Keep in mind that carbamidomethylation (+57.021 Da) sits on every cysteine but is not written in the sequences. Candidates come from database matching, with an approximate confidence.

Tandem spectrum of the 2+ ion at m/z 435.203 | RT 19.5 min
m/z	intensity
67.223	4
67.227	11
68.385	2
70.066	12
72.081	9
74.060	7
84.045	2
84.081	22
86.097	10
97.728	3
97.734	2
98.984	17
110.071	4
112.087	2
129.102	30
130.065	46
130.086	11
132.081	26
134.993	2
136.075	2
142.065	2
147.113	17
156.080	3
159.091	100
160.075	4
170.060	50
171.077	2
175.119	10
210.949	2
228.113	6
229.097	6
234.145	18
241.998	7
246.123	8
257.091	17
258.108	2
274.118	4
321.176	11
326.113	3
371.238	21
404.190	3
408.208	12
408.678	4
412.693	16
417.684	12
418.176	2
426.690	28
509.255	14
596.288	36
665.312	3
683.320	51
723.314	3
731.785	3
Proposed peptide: WSSTSSSK (very high, 99%)
Modifications: none
Calculated monoisotopic mass: 868.3927 Da
Matched intensity: 53%
Bonds covered: 7 of 7
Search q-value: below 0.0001
Source protein: Double-strand break repair protein MRE11 (MRE11, P49959)
Species: Homo sapiens
Observed mass: 868.391 Da
Order taken from the database: none
Explained peaks: 147.113 -> y_1 | 234.145 -> y_2 | 321.176 -> y_3 | 408.208 -> y_4 | 509.255 -> y_5 | 596.288 -> y_6 | 683.320 -> y_7 | 274.118 -> b_2 | 129.102 -> y_1-H2O | 130.086 -> y_1-NH3 | 665.312 -> y_7-H2O | 246.123 -> a_2 | 426.690 -> prec-NH3++ | 74.060 -> immonium T | 84.081 -> immonium K-NH3 | 159.091 -> immonium W

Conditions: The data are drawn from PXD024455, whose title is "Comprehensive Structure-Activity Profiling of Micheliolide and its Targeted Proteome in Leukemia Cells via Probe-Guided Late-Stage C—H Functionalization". The sample was obtained from Homo sapiens. Recorded for this sample: strain: M9-ENL1; material: cell lysate; extract: neutravidin pull-down with biotinylated micheliolide probe. The digestion used trypsin. The measurements used Q Exactive Plus as the mass spectrometer and HCD for fragmentation.